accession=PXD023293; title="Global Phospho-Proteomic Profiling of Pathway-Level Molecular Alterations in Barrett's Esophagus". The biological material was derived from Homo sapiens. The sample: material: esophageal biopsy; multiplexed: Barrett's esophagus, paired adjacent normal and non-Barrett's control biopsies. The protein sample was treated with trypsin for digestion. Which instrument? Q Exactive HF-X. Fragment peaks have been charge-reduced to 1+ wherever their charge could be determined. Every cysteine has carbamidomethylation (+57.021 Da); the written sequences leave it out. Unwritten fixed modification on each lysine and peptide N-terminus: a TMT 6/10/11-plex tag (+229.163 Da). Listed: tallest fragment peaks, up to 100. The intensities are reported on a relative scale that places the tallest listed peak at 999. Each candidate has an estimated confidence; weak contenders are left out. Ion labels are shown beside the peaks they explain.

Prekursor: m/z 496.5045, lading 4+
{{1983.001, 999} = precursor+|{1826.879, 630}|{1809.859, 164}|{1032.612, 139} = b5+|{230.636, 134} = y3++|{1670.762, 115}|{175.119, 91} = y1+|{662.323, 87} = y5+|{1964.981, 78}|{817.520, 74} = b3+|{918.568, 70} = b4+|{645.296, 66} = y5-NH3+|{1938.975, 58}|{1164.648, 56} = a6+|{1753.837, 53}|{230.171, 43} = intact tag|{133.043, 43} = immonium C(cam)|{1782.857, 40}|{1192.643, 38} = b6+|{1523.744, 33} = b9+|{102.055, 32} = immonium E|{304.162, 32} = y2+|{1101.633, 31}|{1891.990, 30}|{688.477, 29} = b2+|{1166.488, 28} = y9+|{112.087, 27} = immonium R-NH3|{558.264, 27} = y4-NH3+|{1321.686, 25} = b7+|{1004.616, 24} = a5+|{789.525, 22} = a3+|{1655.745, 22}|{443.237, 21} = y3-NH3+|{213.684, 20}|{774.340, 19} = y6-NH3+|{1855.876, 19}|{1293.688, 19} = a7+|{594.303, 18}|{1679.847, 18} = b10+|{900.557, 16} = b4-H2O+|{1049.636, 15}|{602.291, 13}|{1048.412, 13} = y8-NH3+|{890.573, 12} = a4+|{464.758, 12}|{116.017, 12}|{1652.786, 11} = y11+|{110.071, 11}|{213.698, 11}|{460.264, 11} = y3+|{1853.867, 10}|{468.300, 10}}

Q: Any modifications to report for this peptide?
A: None.

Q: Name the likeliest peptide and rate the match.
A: TKETNCESDRER
Certainty: high, 99%
Other contenders: none in contention

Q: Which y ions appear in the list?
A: y1, y2, y3, y5, y9 and y11.

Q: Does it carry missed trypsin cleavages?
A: The enzyme failed to cut after K2 and R10, giving a count of 2.

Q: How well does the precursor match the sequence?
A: The computed m/z is 496.5046; the error is therefore -0.2 ppm.